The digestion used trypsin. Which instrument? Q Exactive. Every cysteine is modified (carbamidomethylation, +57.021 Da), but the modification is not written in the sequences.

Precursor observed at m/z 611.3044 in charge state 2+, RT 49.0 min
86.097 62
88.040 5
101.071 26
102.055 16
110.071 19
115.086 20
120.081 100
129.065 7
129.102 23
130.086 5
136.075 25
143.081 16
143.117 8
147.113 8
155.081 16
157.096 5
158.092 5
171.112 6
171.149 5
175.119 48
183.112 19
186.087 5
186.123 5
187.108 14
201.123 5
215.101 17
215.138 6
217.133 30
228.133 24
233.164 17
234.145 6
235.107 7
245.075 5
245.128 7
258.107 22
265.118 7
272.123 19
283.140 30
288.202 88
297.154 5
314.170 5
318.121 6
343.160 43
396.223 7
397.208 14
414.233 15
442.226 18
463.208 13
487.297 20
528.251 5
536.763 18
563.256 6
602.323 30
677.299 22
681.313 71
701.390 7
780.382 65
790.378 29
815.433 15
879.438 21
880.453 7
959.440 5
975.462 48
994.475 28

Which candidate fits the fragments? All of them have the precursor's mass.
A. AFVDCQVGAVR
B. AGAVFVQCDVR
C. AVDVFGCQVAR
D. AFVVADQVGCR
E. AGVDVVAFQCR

E, AGVDVVAFQCR. Matched ions (b and y): 1 for A, 3 for B, 2 for C, 1 for D and 9 for E.

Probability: 99%
Annotated peaks: 120.081 Imm-F, 681.313 y5, 780.382 y6, 175.119 y1, 343.160 b4, 994.475 y8, 101.071 a2, 228.133 b3, 272.123 internal GVD, 442.226 b5, 414.233 a5, 463.208 y3, 129.065 b2, 318.121 y2-NH3, 158.092 y1-NH3, 88.040 Imm-D, 314.170 internal VDV